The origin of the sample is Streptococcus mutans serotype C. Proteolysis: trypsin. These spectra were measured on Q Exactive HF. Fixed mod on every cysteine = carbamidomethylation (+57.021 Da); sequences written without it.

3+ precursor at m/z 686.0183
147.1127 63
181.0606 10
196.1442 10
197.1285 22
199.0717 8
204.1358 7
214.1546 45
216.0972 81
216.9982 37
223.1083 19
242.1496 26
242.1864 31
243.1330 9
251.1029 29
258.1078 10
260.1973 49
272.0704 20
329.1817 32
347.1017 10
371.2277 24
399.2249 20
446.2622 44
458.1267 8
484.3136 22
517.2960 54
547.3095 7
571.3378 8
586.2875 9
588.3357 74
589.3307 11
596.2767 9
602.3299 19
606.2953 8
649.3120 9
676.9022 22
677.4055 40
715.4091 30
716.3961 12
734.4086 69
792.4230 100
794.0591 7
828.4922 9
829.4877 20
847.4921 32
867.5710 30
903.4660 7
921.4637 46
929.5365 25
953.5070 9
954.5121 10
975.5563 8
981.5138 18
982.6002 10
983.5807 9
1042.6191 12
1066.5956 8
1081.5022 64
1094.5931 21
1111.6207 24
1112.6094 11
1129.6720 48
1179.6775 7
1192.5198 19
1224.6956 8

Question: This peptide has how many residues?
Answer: It contains 18 residues.

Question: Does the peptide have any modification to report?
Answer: No modifications to list.

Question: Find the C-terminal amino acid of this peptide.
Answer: Lysine, written K.

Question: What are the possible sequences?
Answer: LKEISYIQCEGFAAGELK (almost certain)

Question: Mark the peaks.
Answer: 147.1127 (y1), 214.1546 (int. IQ-CO), 223.1083 (int. SY-CO), 242.1496 (int. IQ), 242.1864 (b2), 243.1330 (int. EI), 251.1029 (int. SY), 258.1078 (int. AGE), 260.1973 (y2), 347.1017 (int. CEG), 371.2277 (b3), 446.2622 (y4), 484.3136 (b4), 517.2960 (y5), 571.3378 (b5), 588.3357 (y6), 596.2767 (y11-H2O²⁺), 716.3961 (b6-H2O), 734.4086 (b6), 792.4230 (y8), 829.4877 (b7-H2O), 847.4921 (b7), 903.4660 (y9-H2O), 921.4637 (y9), 975.5563 (b8), 1081.5022 (y10), 1192.5198 (y11-NH3)

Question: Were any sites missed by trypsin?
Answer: Cleavage did not occur after K2; the total is 1.

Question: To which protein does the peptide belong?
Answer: Glutamine--fructose-6-phosphate aminotransferase [isomerizing] (glmS, Q8DTY0), residues 485 to 502.

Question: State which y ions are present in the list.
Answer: y1, y2, y4, y5, y6, y8, y9 and y10.